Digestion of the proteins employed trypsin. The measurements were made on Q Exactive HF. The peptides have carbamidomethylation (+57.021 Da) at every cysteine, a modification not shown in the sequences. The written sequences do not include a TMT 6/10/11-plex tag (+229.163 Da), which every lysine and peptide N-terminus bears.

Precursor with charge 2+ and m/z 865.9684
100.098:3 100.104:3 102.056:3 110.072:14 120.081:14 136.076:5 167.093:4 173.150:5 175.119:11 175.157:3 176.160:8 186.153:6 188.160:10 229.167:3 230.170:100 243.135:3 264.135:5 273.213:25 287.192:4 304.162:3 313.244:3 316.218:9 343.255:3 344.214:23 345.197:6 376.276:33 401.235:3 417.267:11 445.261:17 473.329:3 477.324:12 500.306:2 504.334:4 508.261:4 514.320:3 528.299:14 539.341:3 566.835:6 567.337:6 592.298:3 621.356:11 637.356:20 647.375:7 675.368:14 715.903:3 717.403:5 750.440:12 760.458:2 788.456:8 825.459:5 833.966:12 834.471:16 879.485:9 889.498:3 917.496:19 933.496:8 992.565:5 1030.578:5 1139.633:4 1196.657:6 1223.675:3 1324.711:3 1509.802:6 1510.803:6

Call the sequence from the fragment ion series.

Neutral precursor mass: 1729.922 Da, from m/z 865.9684 at charge 2+.

y series from the C-terminal end, starting value H2O + H+ (19.018):
y1 376.276: +357.258 = K(+229.16)
y2 477.324: +101.048 = T
y3 637.356: +160.032 = C(+57.02)
y4 750.440: +113.084 = L/I
y5 879.485: +129.045 = E
y6 992.565: +113.080 = L/I
y7 1139.633: +147.068 = F
Last y -> MH+ (whole peptide): 591.30 = a gap of unknown composition

b series read N-terminus first; origin at a proton (1.007):
b1 344.214: +343.207 = N with the terminal +229.16
b2 445.261: +101.047 = T
b3 592.298: +147.037 = M(+15.99)

So the match is NTM(+15.99)FLEICTK, and its mass works out to 1729.915 Da. Caveat: nothing in these steps tells L from I.

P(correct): 0.99
Peaks accounted for: 230.17 [whole tag] | 376.28 [y1] | 344.21 [b1] | 637.36 [y3] | 917.50 [b6-CH4SO] | 445.26 [b2] | 834.47 [parent-CH4SO++ isotope] | 528.30 [b3-CH4SO] | 675.37 [b4-CH4SO] | 120.08 [immonium F] | 477.32 [y2] | 833.97 [parent-CH4SO++] | 750.44 [y4] | 417.27 [a2] | 316.22 [a1] | 879.49 [y5] | 788.46 [b5-CH4SO] | 1030.58 [b7-CH4SO] | 992.57 [y6] | 1139.63 [y7] | 592.30 [b3] | 102.06 [immonium E]